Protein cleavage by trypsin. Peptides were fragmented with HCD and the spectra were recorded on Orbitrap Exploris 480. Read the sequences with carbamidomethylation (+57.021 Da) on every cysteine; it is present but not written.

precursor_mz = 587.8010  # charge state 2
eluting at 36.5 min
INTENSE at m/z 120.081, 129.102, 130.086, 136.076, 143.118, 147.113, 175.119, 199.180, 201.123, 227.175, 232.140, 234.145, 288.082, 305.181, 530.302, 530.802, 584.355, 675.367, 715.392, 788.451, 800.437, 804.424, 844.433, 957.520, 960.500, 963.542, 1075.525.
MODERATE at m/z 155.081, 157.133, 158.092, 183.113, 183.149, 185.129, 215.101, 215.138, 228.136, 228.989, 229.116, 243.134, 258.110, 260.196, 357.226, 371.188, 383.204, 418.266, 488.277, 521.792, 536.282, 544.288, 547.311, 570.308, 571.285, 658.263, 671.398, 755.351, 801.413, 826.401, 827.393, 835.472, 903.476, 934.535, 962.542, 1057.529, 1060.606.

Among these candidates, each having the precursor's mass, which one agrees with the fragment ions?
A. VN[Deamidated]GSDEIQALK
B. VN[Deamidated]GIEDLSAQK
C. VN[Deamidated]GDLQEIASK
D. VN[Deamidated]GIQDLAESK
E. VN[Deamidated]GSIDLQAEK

Option C. The b and y ion matches total 6 for A, 5 for B, 11 for C, 7 for D and 5 for E.

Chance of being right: 0.99
Interpreted peaks:
1075.525 → y(10)
129.102 → y(1)-H2O
147.113 → y(1)
288.082 → internal-N[Deamidated]GD
675.367 → y(6)
130.086 → y(1)-NH3
305.181 → y(3)
960.500 → y(9)
234.145 → y(2)
788.451 → y(7)
547.311 → y(5)
418.266 → y(4)
903.476 → y(8)
215.101 → b(2)